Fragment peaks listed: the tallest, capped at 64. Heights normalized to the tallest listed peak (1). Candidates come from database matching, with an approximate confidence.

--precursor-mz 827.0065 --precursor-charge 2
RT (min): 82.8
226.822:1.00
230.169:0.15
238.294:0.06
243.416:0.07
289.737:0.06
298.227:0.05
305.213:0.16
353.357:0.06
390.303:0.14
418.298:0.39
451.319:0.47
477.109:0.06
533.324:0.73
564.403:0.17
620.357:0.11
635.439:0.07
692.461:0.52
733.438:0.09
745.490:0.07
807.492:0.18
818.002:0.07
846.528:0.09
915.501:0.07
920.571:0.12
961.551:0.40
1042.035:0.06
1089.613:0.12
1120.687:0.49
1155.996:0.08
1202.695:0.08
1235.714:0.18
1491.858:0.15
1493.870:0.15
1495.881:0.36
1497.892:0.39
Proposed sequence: (+304.21)-LN(+0.98)SLLDGALK(+304.21)
How sure: 99%
Mods: a TMTpro tag on the N-terminus, deamidation on N2 and a TMTpro tag on K10
Precursor error: -1.3 ppm
Bond coverage: 9 of 9
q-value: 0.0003
Neutral mass: 1651.998 Da
Peak identities:
226.822:1.00 ?
230.169:0.15 ?
238.294:0.06 ?
243.416:0.07 ?
289.737:0.06 ?
298.227:0.05 ?
305.213:0.16 whole tag
353.357:0.06 ?
390.303:0.14 a1
418.298:0.39 b1
451.319:0.47 y1
477.109:0.06 ?
533.324:0.73 b2
564.403:0.17 y2
620.357:0.11 b3
635.439:0.07 y3
692.461:0.52 y4
733.438:0.09 b4
745.490:0.07 ?
807.492:0.18 y5
818.002:0.07 prec-H2O^2
846.528:0.09 b5
915.501:0.07 ?
920.571:0.12 y6
961.551:0.40 b6
1042.035:0.06 ?
1089.613:0.12 b8
1120.687:0.49 y8
1155.996:0.08 ?
1202.695:0.08 b9
1235.714:0.18 y9
1491.858:0.15 ?
1493.870:0.15 ?
1495.881:0.36 ?
1497.892:0.39 ?

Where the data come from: Digested with trypsin. The measurements were made on Orbitrap Fusion Lumos.